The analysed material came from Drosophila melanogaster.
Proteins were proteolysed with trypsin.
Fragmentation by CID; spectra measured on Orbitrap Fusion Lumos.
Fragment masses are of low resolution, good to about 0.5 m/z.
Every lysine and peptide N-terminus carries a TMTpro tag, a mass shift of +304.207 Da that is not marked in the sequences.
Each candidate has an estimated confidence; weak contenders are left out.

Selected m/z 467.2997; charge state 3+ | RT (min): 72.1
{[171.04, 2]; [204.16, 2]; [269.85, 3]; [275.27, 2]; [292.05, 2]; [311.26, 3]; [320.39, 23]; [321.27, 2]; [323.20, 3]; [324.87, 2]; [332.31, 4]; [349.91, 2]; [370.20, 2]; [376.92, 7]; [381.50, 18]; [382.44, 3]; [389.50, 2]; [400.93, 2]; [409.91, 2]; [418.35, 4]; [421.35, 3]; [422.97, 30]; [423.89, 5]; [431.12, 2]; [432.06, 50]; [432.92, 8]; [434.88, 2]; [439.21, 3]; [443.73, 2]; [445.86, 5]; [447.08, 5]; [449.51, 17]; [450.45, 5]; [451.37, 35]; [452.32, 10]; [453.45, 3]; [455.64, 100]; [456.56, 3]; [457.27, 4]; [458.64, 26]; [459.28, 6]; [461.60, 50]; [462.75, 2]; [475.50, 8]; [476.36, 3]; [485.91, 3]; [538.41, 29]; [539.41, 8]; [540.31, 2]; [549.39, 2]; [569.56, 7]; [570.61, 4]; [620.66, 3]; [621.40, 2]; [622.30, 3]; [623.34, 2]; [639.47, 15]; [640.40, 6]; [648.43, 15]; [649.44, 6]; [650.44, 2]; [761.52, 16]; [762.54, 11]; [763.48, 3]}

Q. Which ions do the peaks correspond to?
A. [(451.37, "y1 +K"), (538.41, "y2 +S"), (639.47, "y3 +T"), (320.39, "y3 2+"), (376.92, "y4 2+ +I"), (418.35, "b1 +I"), (549.39, "b2 +M"), (648.43, "b3 +V"), (761.52, "b4 +I"), (381.50, "b4 2+"), (432.06, "b5 2+ +T"), (621.40, "y3-H2O"), (422.97, "b5-H2O 2+"), (461.60, "precursor-H2O 3+"), (452.32, "y1 13C"), (539.41, "y2 13C"), (640.40, "y3 13C"), (649.44, "b3 13C")]

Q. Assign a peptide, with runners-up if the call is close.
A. {"IMVITSK": "98%"}